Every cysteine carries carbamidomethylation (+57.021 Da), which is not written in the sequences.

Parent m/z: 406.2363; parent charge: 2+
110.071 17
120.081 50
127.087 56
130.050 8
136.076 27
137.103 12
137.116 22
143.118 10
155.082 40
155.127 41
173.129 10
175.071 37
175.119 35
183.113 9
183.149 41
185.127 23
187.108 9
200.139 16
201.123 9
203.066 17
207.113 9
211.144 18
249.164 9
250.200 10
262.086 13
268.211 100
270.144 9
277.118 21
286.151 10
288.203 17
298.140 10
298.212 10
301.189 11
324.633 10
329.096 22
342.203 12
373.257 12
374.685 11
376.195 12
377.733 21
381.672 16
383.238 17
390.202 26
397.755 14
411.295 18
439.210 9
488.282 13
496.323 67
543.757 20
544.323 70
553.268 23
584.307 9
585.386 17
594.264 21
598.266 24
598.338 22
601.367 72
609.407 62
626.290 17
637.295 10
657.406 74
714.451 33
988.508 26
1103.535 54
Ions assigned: y(2) at 268.211, y(4) at 496.323, y(5) at 609.407, y(1) at 155.127, a(2) at 175.071, y(1)-H2O at 137.116, y(3) at 383.238, b(2) at 203.066, internal ILD at 342.203, b(3)-H2O at 298.140, y(2)-H2O at 250.200
Peptide call: DSILDIK[Label:13C(6)15N(2)]
Estimated confidence: 0.99
Formula: C29[13C]6H62N6[15N]2O13 | Mass error: +0.3 ppm | Matched intensity: 25% | Protein: Midasin (MDN1, Q9NU22) | Protein positions: 5535-5541 | Species: Homo sapiens | Neutral mass: 810.458 Da | Order not fixed by the main ion series: D1-S2

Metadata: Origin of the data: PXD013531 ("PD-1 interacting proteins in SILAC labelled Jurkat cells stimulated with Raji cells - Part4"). Sample species: Homo sapiens. Digestion was done with trypsin. Spectrometer: Orbitrap Fusion Lumos. Charge deconvolution was applied to those fragments whose charge was readable.